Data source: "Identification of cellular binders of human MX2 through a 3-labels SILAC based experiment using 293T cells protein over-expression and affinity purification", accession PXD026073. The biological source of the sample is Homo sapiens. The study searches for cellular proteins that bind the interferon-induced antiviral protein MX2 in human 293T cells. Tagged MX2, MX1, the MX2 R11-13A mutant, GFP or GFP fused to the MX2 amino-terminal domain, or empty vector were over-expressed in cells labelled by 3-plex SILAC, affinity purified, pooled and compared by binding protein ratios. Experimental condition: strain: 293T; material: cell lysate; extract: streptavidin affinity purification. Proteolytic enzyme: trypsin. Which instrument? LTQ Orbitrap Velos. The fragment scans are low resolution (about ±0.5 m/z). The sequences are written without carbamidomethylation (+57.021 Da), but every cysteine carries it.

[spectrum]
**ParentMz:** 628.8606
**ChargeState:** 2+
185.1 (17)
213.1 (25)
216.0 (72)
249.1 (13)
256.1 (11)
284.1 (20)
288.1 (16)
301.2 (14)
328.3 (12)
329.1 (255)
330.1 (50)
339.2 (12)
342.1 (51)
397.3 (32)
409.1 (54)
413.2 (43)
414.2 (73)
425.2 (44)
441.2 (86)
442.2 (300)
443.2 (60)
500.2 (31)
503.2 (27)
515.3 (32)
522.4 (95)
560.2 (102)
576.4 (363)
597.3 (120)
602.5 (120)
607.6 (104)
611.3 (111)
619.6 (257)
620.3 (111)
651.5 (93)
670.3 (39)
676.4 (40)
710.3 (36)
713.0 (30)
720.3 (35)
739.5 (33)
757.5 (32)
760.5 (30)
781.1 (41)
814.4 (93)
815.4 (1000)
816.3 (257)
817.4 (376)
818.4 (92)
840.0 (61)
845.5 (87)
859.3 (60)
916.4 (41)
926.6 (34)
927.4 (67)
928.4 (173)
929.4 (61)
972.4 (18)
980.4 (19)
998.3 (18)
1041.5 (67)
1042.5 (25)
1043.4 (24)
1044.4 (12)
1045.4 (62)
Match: DTLLGPGR[Label:13C(6)]PYR[Label:13C(6)] (95%)
PTMs: a heavy SILAC label on R8 and a heavy SILAC label on R11
Molecular formula: C43[13C]12H89N17O16
Theoretical neutral mass: 1255.7076 Da
Precursor error: -0.7 ppm
Explained intensity: 15%
Bonds covered: 5 of 10
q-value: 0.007
Stretches of unproven order: D1-L3, G7-R8, P9-R11
Explained peaks: 441.2 is y(3), 757.5 is y(6), 814.4 is y(7), 927.4 is y(8), 330.1 is b(3), 443.2 is b(4), 500.2 is b(5), 597.3 is b(6), 425.2 is b(4)-H2O, 619.6 is prec-H2O²⁺